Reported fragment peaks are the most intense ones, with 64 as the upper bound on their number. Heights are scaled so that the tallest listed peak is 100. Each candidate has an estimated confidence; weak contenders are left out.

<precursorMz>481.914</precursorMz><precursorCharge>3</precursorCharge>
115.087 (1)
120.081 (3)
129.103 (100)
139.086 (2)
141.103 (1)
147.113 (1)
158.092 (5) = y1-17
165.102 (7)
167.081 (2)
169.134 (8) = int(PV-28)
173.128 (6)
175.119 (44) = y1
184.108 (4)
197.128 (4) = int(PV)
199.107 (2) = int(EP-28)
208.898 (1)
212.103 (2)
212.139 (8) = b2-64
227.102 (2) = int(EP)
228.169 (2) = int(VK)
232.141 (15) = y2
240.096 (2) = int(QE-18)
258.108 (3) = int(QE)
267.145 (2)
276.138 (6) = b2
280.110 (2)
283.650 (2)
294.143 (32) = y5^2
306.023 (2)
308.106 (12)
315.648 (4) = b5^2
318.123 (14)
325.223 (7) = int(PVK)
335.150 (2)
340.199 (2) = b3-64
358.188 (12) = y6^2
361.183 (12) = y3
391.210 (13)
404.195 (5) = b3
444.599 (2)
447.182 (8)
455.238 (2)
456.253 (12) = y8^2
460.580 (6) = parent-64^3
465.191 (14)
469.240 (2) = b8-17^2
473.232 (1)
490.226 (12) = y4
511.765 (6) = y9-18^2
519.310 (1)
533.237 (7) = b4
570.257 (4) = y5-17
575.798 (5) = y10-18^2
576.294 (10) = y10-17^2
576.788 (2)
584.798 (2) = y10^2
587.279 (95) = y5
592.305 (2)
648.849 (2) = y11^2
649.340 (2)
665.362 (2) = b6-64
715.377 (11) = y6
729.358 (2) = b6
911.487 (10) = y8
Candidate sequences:
* M[Oxidation]KQEPVKPEEGR | high, 99%
Modifications: oxidation on M1; Elemental formula: C60H102N18O21S; Calculated mass: 1442.7188 Da; Share of listed intensity explained: 63%; Bond coverage: 11 of 11; Source protein: Transforming protein RhoA (RHOA, P61586); Residues: 134-145; Species: Homo sapiens

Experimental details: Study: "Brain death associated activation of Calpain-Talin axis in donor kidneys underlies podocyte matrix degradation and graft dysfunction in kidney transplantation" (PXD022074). Sample organism: Homo sapiens. Digest: trypsin. MS/MS acquired on Q Exactive HF.